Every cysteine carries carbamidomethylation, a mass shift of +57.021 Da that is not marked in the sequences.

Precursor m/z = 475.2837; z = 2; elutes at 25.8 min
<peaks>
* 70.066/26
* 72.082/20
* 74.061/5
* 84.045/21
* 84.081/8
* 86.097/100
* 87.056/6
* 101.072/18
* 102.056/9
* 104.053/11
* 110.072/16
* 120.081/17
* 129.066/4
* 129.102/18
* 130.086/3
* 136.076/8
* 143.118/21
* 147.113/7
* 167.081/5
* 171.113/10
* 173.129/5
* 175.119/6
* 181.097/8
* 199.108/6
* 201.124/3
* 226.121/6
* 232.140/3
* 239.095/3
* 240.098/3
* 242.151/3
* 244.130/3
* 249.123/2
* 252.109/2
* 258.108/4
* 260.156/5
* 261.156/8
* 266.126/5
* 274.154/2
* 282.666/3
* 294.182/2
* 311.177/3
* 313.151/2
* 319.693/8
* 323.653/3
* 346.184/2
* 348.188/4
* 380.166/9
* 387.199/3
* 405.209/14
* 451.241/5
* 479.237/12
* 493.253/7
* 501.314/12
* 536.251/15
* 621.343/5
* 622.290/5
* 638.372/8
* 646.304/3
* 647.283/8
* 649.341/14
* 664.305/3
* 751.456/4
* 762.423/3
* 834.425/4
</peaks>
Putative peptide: PTLHGVIGR
Conf.: more likely than not, 70%
Lower-ranked matches: none of these [less likely, 30%]
Observed mass: 948.553 Da
Ions assigned:
<peaks>
* 70.066/26 imm P
* 72.082/20 imm V
* 74.061/5 imm T
* 84.045/21 ?
* 84.081/8 ?
* 86.097/100 imm L/I
* 87.056/6 ?
* 101.072/18 ?
* 102.056/9 ?
* 104.053/11 ?
* 110.072/16 imm H
* 120.081/17 ?
* 129.066/4 ?
* 129.102/18 ?
* 130.086/3 ?
* 136.076/8 ?
* 143.118/21 ?
* 147.113/7 ?
* 167.081/5 ?
* 171.113/10 a2
* 173.129/5 ?
* 175.119/6 y1
* 181.097/8 b2-H2O
* 199.108/6 b2
* 201.124/3 ?
* 226.121/6 ?
* 232.140/3 y2
* 239.095/3 ?
* 240.098/3 ?
* 242.151/3 ?
* 244.130/3 ?
* 249.123/2 ?
* 252.109/2 ?
* 258.108/4 ?
* 260.156/5 ?
* 261.156/8 ?
* 266.126/5 ?
* 274.154/2 ?
* 282.666/3 ?
* 294.182/2 b3-H2O
* 311.177/3 y6-NH3^2
* 313.151/2 ?
* 319.693/8 y6^2
* 323.653/3 ?
* 346.184/2 ?
* 348.188/4 ?
* 380.166/9 ?
* 387.199/3 ?
* 405.209/14 ?
* 451.241/5 ?
* 479.237/12 ?
* 493.253/7 ?
* 501.314/12 y5
* 536.251/15 ?
* 621.343/5 y6-NH3
* 622.290/5 ?
* 638.372/8 y6
* 646.304/3 ?
* 647.283/8 ?
* 649.341/14 ?
* 664.305/3 ?
* 751.456/4 y7
* 762.423/3 ?
* 834.425/4 ?
</peaks>

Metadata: Protease used: trypsin. Fragmented by HCD.